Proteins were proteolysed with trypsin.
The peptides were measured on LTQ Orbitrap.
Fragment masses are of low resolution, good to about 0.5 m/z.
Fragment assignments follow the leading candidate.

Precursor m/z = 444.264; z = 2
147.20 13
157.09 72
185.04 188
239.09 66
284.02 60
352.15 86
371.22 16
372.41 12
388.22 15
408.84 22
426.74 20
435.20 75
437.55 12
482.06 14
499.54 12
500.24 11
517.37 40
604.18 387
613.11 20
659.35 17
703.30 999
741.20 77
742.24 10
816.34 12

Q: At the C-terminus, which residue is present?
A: Lysine (K).

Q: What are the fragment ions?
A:
y(4) 517.37
y(5) +S 604.18
y(6) +V 703.30
y(6)++ 352.15
y(7)++ +L 408.84
b(2) +AL 185.04
b(3) +V 284.02
b(7) 741.20
a(2) 157.09
precursor-H2O++ 435.20
b(7) M+1 742.24

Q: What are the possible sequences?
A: ALVSELQK 0.99

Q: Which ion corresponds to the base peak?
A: The peak at m/z 703.30 is assigned to y(6), which represents the last 6 residues (VSELQK), charge 1+.

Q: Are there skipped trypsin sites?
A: There are none.